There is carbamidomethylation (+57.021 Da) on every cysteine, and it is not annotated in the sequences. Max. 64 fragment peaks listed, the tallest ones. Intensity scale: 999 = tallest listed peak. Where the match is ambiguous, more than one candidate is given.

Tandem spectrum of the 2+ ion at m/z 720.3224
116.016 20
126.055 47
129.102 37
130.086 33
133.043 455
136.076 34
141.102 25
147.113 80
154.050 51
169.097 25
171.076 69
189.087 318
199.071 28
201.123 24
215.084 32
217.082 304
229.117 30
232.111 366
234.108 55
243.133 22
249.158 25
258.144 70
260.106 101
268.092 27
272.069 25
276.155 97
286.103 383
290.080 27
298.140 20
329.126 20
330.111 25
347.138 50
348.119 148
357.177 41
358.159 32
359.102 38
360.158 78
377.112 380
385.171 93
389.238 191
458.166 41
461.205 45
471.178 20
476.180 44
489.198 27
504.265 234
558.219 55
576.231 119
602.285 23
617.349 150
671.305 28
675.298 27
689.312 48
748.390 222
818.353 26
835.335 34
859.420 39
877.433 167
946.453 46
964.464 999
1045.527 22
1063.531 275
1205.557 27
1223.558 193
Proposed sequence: SECVSEMLDLEK
P(correct): 99%
Modified residues: only the fixed ones
Chemical formula: C58H98N14O24S2
Precursor error: -1.2 ppm
Matched intensity: 81%
Bond coverage: 10 of 11
Measured neutral mass: 1438.630 Da
Marked peaks:
  147.11 y1
  276.16 y2
  389.24 y3
  504.27 y4
  617.35 y5
  748.39 y6
  877.43 y7
  964.46 y8
  1063.53 y9
  1223.56 y10
  217.08 b2
  377.11 b3
  476.18 b4
  129.10 y1-H2O
  130.09 y1-NH3
  258.14 y2-H2O
  859.42 y7-H2O
  946.45 y8-H2O
  1045.53 y9-H2O
  1205.56 y10-H2O
  199.07 b2-H2O
  359.10 b3-H2O
  458.17 b4-H2O
  189.09 a2
  201.12 internal LD-CO
  229.12 internal LD
  232.11 internal CV-CO
  243.13 internal LE
  260.11 internal CV
  272.07 internal EC-H2O
  290.08 internal EC
  329.13 internal CVS-H2O
  330.11 internal SEM-H2O
  347.14 internal CVS
  348.12 internal SEM
  358.16 internal DLE
  360.16 internal MLD
  461.21 internal SEML
  489.20 internal EMLD
  133.04 immonium C(cam)

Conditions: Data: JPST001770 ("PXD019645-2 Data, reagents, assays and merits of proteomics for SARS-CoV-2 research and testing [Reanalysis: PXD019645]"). Protease for the digest: trypsin. The measurements were made on Orbitrap Fusion Lumos.